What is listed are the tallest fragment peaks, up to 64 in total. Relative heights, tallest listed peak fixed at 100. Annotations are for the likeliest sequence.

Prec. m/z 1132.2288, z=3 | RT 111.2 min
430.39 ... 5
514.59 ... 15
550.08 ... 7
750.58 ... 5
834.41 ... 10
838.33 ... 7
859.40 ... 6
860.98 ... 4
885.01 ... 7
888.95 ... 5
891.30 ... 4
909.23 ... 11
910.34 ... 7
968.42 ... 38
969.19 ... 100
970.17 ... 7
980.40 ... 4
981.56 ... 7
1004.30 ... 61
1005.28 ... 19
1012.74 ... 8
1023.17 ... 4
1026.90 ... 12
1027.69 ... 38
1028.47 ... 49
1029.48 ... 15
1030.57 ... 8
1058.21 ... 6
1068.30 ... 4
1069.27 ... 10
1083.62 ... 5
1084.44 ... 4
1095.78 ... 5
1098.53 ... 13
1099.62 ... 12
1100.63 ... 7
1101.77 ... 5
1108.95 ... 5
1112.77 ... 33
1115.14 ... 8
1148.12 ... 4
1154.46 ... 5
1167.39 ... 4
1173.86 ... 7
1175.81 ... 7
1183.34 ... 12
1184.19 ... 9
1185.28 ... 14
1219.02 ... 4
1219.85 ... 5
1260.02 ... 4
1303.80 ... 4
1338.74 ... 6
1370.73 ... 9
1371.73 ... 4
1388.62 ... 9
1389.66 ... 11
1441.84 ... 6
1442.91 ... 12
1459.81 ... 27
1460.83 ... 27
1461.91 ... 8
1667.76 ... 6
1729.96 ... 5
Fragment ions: y6 (859.40), y6++ (430.39), y8 +PA (1027.69), y8++ (514.59), y9 +A (1098.53), y9++ (550.08), y15++ (834.41), y18++ +PAT (968.42), y19++ +A (1004.30), y23++ (1183.34), b15 (1388.62), b16 +A (1459.81), b12-H2O (1083.62), b15-H2O (1370.73), b16-H2O (1441.84), b26-H2O++ (1175.81), b12-H2O isotope (1084.44), b15-H2O isotope (1371.73), b16 isotope (1460.83)
Sequences that fit:
1. ATASTDEVLAAAASEAPATPAAEEAAPAPAEGEK[+229.1629]	0.90
Modified residues: a TMT 6/10/11-plex tag on K34
Calculated monoisotopic mass: 3393.6626 Da
Precursor mass error: +0.6 ppm
Residues the ladder does not order: A1-A11, A12-E15, P17-T19, P20-A25, P27-A28, P29-K34

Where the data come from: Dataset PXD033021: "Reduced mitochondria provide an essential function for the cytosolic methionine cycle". The sample was sourced from Paratrimastix pyriformis. Recorded for this sample: material: cells; tmt channels: differential centrifugation subcellular fractions (LOPIT). The proteins had been digested by trypsin. The mass spectrometer used was Orbitrap Fusion, with CID as the fragmentation method. Fragments were measured at unit resolution, so match them within 0.5 m/z.